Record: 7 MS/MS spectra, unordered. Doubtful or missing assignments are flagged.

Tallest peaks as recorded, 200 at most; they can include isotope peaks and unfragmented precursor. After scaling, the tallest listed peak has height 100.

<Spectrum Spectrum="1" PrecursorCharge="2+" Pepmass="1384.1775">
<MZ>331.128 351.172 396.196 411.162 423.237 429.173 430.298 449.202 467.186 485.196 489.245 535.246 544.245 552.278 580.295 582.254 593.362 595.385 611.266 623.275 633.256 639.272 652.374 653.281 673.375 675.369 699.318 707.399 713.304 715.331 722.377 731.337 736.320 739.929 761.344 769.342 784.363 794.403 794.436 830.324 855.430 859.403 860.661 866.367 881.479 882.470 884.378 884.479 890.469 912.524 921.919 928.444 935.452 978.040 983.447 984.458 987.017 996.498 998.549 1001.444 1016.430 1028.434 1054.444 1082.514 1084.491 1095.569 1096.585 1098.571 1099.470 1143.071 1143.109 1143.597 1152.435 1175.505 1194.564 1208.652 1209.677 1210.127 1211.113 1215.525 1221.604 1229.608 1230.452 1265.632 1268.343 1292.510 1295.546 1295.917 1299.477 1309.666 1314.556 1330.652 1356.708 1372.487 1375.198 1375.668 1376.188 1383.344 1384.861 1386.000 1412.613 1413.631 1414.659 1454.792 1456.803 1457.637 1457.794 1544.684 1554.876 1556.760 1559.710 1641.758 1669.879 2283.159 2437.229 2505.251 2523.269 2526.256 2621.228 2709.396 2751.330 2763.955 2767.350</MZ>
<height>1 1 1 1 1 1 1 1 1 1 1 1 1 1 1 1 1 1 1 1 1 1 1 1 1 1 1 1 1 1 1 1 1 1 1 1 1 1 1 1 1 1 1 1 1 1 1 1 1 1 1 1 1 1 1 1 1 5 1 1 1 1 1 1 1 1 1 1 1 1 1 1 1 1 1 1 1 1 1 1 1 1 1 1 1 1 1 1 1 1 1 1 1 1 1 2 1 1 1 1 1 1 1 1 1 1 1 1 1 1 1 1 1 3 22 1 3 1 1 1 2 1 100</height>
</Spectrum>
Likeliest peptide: DQSPGPGPEYADVVFLVDSSNYLGIK
Match probability: 0.60
What each peak is:
| m/z | ion |
|---|---|
| 331.128 | b3 |
| 430.298 | y4 |
| 449.202 | internal-YADV |
| 467.186 | b5-H2O |
| 485.196 | b5 |
| 582.254 | b6 |
| 593.362 | y5 |
| 639.272 | b7 |
| 736.320 | b8 |
| 794.436 | y7 |
| 881.479 | y8 |
| 996.498 | y9 |
| 1028.434 | b10 |
| 1095.569 | y10 |
| 1099.470 | b11 |
| 1208.652 | y11 |
| 1295.546 | b13-H2O |
| 1375.668 | p-NH3++ |
| 1454.792 | y13 |
| 1559.710 | b15 |
| 2283.159 | y21 |
| 2437.229 | y23 |
| 2621.228 | b25 |
| 2767.350 | p |

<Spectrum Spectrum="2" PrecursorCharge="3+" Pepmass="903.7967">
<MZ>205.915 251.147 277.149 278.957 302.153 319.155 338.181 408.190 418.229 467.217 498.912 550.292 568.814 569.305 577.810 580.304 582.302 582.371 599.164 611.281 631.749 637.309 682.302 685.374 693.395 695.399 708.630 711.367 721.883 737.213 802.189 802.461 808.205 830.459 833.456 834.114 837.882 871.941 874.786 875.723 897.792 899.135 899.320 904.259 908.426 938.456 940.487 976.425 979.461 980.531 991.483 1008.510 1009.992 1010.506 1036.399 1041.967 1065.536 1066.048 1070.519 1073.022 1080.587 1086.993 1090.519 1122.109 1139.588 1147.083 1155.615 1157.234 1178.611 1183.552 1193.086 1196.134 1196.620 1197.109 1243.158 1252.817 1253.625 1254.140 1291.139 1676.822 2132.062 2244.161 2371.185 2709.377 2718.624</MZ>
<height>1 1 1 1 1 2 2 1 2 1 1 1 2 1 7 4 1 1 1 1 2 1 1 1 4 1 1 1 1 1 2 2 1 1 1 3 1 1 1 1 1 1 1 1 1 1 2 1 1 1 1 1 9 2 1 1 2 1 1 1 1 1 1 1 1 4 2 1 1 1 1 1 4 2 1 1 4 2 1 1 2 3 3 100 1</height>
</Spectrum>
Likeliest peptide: SHIEIIHGYATFADGPRPTVEVN(+0.98)GK
Match probability: 0.40
What each peak is:
| m/z | ion |
|---|---|
| 319.155 | y3 |
| 338.181 | b3 |
| 418.229 | y4 |
| 467.217 | b4 |
| 568.814 | y11-H2O++ |
| 569.305 | y11-NH3++ |
| 577.810 | y11++ |
| 580.304 | b5 |
| 693.395 | b6 |
| 802.461 | a7 |
| 830.459 | b7 |
| 874.786 | y24+++ |
| 897.792 | p-H2O+++ |
| 1065.536 | y20++ |
| 1080.587 | y10-NH3 |
| 1243.158 | y23++ |
| 1253.625 | b23++ |

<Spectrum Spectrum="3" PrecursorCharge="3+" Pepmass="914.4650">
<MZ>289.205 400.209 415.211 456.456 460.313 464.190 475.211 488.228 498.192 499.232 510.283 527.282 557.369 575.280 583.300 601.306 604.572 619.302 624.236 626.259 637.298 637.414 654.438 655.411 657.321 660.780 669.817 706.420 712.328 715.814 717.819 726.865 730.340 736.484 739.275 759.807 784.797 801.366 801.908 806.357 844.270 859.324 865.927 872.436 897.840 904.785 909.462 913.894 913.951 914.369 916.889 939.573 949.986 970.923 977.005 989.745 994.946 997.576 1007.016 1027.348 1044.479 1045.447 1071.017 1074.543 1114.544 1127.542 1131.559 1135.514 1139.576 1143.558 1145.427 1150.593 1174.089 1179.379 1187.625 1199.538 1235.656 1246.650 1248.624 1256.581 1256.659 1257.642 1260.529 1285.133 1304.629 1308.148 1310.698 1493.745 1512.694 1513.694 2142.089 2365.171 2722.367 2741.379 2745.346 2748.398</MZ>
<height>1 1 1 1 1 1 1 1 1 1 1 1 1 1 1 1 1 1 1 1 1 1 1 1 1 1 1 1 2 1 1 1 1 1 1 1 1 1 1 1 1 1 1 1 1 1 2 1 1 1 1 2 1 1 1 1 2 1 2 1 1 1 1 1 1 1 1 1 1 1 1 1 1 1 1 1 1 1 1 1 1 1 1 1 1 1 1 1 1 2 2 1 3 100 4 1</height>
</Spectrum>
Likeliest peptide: KTFSHELSDFGLESTTGEVPVVAIR and a sodium ion in place of a proton (+21.982 Da), position not fixed by the fragments
Match probability: 0.40
What each peak is:
| m/z | ion |
|---|---|
| 583.300 | b5-H2O |
| 601.306 | b5 |
| 637.414 | y6-NH3 |
| 654.438 | y6 |
| 712.328 | b6-H2O |
| 736.484 | y7-NH3 |
| 939.573 | y9 |
| 949.986 | y18++ |
| 994.946 | b18++ |
| 1044.479 | b19++ |
| 1139.576 | y21++ |
| 1174.089 | y22-H2O++ |
| 1513.694 | b13 |
| 2365.171 | y22 |
| 2741.379 | p |

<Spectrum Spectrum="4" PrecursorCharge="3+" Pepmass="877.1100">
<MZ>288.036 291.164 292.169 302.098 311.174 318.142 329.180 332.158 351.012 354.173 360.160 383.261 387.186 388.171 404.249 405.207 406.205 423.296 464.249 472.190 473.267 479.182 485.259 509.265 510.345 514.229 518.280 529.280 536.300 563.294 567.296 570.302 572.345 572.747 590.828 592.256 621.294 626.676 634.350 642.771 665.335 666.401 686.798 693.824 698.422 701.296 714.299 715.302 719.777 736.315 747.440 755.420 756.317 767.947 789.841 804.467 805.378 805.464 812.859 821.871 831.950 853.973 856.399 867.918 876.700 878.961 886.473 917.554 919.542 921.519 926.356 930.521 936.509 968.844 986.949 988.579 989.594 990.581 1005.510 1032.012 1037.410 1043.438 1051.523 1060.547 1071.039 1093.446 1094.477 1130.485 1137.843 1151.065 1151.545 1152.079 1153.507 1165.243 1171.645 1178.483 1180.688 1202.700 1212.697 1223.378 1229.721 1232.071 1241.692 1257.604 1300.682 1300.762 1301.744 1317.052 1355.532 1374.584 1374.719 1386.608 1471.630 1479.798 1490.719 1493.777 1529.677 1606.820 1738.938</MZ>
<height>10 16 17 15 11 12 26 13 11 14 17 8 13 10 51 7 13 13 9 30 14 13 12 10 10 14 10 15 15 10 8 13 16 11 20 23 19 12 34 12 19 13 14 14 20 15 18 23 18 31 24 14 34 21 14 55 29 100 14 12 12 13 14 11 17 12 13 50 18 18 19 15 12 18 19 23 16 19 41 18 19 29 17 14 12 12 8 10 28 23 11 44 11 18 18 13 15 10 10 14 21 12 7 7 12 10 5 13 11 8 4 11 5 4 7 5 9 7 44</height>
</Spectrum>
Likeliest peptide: TNLYQDDAVTGEAAGLALGLVMLGSK with a sodium ion in place of a proton (+21.982 Da) (unlocalised)
Match probability: 0.40
What each peak is:
| m/z | ion |
|---|---|
| 291.164 | y3 |
| 311.174 | b3-H2O |
| 329.180 | b3 |
| 383.261 | internal-LGLV |
| 387.186 | internal-DAVT |
| 404.249 | y4 |
| 634.350 | y6 |
| 747.440 | y7 |
| 804.467 | y8 |
| 917.554 | y9 |
| 926.356 | b8-NH3 |
| 988.579 | y10 |
| 1005.510 | y21++ |
| 1060.547 | y22-H2O++ |
| 1151.065 | y23++ |
| 1212.697 | y13-NH3 |
| 1229.721 | y13 |
| 1300.762 | y14 |
| 1471.630 | b14 |

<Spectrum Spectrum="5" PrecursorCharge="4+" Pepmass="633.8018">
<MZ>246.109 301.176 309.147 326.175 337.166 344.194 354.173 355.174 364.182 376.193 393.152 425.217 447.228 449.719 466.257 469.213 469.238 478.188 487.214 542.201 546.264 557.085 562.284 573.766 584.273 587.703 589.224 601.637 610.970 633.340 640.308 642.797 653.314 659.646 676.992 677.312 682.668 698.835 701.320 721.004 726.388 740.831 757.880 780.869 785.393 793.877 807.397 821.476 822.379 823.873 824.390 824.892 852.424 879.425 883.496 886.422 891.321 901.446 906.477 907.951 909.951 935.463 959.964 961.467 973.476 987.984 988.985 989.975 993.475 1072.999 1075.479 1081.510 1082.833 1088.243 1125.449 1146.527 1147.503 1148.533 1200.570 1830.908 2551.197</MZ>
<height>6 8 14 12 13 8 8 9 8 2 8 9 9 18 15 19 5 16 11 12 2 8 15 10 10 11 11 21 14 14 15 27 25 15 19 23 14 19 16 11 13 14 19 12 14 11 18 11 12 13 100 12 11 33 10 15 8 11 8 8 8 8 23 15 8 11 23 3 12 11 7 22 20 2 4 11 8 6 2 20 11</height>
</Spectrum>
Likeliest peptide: GGSGLN(+0.98)AGSALSYIHANHFTEAGGSR
Match probability: 0.90
Backbone bonds with an ion: 14 of 25
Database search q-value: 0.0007
Source protein: Collagen alpha-3(VI) chain (Col6a3, E9PWQ3)
Position in protein: 712-737
What each peak is:
| m/z | ion |
|---|---|
| 354.173 | b5-H2O |
| 376.193 | y4 |
| 447.228 | y5 |
| 469.213 | b6-H2O |
| 487.214 | b6 |
| 573.766 | y11++ |
| 610.970 | y17+++ |
| 677.312 | y7 |
| 682.668 | y20+++ |
| 698.835 | y13++ |
| 721.004 | y21+++ |
| 823.873 | y15++ |
| 824.390 | y8 |
| 886.422 | b11 |
| 961.467 | y9 |
| 973.476 | b12 |
| 987.984 | y19++ |
| 1075.479 | y10 |
| 1146.527 | y11 |
| 1200.570 | y24-H2O++ |
| 1830.908 | y17 |

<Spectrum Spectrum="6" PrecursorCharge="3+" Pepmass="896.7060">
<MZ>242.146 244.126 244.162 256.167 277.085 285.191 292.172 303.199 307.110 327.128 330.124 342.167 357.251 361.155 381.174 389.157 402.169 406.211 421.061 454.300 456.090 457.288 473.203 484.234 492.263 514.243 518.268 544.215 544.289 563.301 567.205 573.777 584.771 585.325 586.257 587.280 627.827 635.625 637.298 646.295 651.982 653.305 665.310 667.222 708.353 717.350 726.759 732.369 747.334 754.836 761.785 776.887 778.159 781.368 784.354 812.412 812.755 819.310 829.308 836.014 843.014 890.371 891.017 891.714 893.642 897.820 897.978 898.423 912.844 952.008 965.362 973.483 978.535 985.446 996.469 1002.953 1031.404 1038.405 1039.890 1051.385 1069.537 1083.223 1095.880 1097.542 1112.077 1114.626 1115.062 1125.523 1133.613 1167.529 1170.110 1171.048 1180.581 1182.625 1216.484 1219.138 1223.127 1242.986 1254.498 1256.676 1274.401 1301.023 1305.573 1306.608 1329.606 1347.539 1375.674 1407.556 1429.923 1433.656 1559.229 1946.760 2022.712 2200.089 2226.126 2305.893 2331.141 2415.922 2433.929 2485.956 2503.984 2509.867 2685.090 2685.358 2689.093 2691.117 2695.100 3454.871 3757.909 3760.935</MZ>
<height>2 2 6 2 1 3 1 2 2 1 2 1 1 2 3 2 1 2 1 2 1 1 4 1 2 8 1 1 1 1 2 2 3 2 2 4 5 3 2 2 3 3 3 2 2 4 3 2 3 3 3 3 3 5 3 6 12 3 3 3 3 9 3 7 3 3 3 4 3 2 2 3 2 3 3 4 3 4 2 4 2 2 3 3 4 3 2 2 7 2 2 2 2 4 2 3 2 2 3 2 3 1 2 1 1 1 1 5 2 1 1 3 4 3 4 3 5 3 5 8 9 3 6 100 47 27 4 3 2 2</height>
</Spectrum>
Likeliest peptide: no reliable match

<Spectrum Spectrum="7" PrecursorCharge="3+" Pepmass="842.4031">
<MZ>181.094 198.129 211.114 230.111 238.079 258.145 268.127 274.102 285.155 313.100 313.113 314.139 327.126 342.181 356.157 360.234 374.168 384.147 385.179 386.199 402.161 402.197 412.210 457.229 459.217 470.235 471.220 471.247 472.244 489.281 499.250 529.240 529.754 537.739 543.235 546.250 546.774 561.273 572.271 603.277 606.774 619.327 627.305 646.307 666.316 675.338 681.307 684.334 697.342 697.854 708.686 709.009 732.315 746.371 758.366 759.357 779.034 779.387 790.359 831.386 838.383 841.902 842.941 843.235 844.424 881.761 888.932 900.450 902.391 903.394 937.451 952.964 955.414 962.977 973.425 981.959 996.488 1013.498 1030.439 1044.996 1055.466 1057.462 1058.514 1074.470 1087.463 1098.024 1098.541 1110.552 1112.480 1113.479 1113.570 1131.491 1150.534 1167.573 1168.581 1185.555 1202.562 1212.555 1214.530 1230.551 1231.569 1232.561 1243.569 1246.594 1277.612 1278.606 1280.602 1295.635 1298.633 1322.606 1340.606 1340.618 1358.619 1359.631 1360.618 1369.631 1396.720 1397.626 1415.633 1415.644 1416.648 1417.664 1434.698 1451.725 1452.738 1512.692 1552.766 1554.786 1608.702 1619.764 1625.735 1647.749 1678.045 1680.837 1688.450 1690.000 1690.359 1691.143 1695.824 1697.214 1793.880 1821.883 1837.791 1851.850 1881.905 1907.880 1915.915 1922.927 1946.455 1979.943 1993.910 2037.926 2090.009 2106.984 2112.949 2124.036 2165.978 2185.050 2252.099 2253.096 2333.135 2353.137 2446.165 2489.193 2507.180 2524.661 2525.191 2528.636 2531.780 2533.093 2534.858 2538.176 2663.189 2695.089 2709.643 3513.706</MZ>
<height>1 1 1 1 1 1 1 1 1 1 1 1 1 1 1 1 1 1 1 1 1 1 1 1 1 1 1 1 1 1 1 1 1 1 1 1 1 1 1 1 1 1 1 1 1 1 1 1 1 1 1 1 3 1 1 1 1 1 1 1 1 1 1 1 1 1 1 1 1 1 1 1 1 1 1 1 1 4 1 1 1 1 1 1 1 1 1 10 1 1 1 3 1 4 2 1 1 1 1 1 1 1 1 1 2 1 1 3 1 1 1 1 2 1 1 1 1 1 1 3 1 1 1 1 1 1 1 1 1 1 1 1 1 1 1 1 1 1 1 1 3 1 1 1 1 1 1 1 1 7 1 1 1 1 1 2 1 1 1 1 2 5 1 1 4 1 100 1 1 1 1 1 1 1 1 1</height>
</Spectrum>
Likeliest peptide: not identified

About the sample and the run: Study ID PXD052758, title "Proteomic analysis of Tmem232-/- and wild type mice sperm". Species of origin: Mus musculus. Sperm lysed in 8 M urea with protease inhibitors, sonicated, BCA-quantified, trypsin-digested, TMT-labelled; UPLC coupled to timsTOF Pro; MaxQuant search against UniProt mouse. Protease for the digest: trypsin. Instrument = timsTOF Pro. Where isotope peaks gave a fragment's charge, it was converted to its singly charged m/z.